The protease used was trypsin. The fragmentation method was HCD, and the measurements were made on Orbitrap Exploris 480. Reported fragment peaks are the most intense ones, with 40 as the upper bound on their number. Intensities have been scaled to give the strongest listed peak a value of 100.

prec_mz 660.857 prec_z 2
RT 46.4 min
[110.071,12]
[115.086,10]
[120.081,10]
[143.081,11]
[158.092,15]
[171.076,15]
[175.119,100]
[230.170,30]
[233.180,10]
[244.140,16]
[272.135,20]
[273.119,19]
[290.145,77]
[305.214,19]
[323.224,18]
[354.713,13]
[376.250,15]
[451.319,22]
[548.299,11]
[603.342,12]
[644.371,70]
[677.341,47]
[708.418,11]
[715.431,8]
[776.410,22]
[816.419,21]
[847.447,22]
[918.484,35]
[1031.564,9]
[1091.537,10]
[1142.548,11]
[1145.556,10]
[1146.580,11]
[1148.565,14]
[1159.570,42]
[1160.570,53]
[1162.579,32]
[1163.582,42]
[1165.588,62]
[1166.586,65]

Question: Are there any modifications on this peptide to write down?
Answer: Reportable modification: yes; a TMTpro tag on the N-terminus and deamidation on N9.

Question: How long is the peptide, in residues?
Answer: Peptide length = 10 residues.

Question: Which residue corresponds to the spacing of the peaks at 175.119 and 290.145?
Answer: The step is 115.026; asparagine (N) with deamidation has residue mass 115.027 and matches it.

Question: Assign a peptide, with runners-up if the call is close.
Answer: (tmtpro)-AEGDVAALN(deam)R
Estimated probability: 0.99
Competing matches: none close

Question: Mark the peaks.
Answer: 175.119 (y1 +R); 290.145 (y2 +N(deam)); 644.371 (y6); 816.419 (y8 +GD); 376.250 (b1 +(tmtpro)-A); 677.341 (b4 +EGD); 776.410 (b5 +V); 847.447 (b6 +A); 918.484 (b7 +A); 1031.564 (b8 +L); 158.092 (y1-NH3); 272.135 (y2-H2O); 273.119 (y2-NH3); 115.086 (int(AA-CO)); 143.081 (int(AA)); 305.214 (cleaved tag)

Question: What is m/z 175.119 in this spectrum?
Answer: The m/z 175.119 peak is y1, meaning the last residue (R), charge 1+.

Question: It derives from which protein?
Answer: Tropomyosin alpha-4 chain (TPM4, P67936), residues 45 to 54.

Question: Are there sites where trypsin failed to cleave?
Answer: Missed cleavages: none.

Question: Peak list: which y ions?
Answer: y1, y2, y6 and y8.